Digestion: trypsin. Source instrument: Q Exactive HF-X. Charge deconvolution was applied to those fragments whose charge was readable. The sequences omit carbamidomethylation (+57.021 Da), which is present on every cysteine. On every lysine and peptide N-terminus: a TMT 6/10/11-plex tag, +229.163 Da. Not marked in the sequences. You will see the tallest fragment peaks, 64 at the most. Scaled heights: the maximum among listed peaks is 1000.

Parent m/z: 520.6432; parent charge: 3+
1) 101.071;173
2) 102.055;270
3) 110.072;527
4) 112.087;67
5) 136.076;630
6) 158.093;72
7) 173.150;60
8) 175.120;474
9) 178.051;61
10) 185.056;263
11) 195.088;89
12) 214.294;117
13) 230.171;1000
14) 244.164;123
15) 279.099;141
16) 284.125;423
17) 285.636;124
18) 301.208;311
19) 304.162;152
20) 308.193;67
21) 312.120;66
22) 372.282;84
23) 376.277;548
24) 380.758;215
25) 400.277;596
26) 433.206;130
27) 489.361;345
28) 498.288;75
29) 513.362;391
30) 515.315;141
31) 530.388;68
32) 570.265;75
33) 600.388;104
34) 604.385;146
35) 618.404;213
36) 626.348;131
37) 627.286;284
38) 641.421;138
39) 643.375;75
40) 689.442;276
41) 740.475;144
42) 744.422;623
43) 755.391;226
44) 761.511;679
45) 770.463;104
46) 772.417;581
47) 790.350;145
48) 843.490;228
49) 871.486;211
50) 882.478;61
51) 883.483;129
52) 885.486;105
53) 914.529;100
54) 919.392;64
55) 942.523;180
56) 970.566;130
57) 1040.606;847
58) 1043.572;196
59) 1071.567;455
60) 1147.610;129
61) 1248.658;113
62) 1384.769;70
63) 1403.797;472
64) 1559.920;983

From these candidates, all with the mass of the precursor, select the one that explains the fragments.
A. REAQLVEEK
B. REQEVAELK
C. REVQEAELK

B
Series b and y, matched ions: 2 for A, 10 for B and 8 for C.

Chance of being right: 99%
Ion assignments:
101.07,imm. Q
102.06,imm. E
112.09,imm. R-NH3
230.17,tag ion
376.28,y1
489.36,y2
498.29,b2-NH3
515.32,b2
600.39,y3-H2O
618.40,y3
626.35,b3-NH3
643.38,b3
689.44,y4
744.42,a4
755.39,b4-NH3
772.42,b4
843.49,a5
871.49,b5
914.53,a6
942.52,b6
1043.57,a7
1071.57,b7
1559.92,prec